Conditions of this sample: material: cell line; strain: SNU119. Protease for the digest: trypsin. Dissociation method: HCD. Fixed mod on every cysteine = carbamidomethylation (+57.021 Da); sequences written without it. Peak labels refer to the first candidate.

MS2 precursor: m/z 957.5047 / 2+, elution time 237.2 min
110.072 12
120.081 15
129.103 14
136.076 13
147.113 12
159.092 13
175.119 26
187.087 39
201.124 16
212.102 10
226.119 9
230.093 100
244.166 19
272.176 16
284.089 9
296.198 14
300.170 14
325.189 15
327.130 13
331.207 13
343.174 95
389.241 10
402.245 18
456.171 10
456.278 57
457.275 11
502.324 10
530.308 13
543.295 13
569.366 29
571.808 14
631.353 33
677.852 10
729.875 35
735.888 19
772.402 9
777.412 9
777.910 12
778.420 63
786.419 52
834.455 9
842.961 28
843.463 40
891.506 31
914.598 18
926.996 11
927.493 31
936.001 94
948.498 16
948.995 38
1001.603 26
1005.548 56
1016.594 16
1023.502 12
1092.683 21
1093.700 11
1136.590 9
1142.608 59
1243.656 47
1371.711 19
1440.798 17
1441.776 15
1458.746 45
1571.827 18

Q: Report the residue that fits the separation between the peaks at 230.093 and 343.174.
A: The difference is 113.081, which corresponds to leucine or isoleucine (L/I), residue mass 113.084.

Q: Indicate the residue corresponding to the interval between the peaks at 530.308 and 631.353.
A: The gap is 101.045, which matches threonine (T), residue mass 101.048.

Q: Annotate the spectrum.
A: 175.119: y1+, 331.207: y3+, 402.245: y4+, 530.308: y5+, 631.353: y6+, 778.420: y7+, 891.506: y8+, 1005.548: y9+, 1142.608: y10+, 571.808: y10++, 1243.656: y11+, 1371.711: y12+, 1458.746: y13+, 729.875: y13++, 1571.827: y14+, 786.419: y14++, 842.961: y15++, 230.093: b1+, 343.174: b2+, 543.295: b4+, 772.402: b6+, 1023.502: b8+, 1136.590: b9+, 677.852: y12-NH3++, 777.412: y14-H2O++, 777.910: y14-NH3++, 834.455: y15-NH3++, 948.498: prec-H2O++, 948.995: prec-NH3++, 201.124: LS internal, 110.072: Imm-H, 120.081: Imm-F, 159.092: Imm-W, 843.463: y15++ isotope

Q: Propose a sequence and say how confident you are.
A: [+43.0058]-WILSQTHNIFTQAGVR [0.99]